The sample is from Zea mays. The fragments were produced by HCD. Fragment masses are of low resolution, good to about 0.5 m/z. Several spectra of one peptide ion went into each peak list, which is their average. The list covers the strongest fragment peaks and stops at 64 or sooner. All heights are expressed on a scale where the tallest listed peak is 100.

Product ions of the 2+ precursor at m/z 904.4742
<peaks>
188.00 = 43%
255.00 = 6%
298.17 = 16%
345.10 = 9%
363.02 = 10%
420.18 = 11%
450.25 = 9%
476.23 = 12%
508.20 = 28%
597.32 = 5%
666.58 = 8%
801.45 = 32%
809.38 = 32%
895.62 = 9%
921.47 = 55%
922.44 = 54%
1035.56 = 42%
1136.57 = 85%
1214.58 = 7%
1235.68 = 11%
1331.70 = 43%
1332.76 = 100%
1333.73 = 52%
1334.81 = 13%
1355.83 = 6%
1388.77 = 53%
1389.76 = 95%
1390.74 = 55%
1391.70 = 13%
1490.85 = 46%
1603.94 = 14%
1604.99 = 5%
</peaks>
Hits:
* GM[Oxidation]LTGPVTILN[Deamidated]WSFVR 0.99
Matched intensity: 60% | Cleavages seen: 9 of 15
Peak assignments: 476.23 = b5+, 508.20 = y4+, 809.38 = y6+, 895.62 = p-H2O++, 1035.56 = y8+, 1136.57 = y9+, 1235.68 = y10+, 1332.76 = y11+, 1333.73 = y11+ isotope, 1389.76 = y12+, 1390.74 = y12+ isotope, 1490.85 = y13+, 1603.94 = y14+, 1604.99 = y14+ isotope